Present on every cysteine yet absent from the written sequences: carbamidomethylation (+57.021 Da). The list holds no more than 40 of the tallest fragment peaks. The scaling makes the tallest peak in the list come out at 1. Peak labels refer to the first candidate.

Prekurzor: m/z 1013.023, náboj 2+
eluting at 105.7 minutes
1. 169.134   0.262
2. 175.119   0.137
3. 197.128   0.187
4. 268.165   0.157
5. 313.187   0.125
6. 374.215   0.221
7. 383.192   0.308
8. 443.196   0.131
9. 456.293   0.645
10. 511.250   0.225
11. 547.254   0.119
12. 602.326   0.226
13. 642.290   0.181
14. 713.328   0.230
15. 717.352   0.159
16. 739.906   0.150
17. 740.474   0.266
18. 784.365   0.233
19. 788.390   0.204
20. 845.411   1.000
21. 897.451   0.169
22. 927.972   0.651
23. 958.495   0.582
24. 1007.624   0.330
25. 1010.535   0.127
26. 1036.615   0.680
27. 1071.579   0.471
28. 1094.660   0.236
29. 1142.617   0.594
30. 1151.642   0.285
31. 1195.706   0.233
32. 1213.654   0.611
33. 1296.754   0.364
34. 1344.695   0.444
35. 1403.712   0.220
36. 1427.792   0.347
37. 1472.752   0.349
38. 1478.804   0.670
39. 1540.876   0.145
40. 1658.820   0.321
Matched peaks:
- y8, 845.411
- y19++, 927.972
- y12, 1213.654
- y11, 1142.617
- y9, 958.495
- y10, 1071.579
- y13, 1344.695
- y15, 1472.752
- y17, 1658.820
- int PVGE, 383.192
- int VP-CO, 169.134
- y5, 602.326
- int PVGEGA, 511.250
- y3, 374.215
- y7, 788.390
- int VP, 197.128
- y6, 717.352
- b3, 268.165
- y1, 175.119
Proposed sequence: AVPVGEGAMAALLGADLDQAR
Estimated confidence: 99%
Modifications: none
Elemental formula: C86H145N25O29S
Intensity explained: 55%
Backbone bonds with an ion: 15 of 20
From protein: Malonyl CoA-acyl carrier protein transacylase (fabD, A0ABX6EHK7)
Protein positions: 127-147

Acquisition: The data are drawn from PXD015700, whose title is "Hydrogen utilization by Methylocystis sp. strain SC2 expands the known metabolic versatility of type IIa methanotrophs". The origin of the sample is Methylocystis hydrogenophila. Sample conditions: strain: SC2; material: cells. The proteins were cleaved with trypsin. Spectra were acquired on Q Exactive.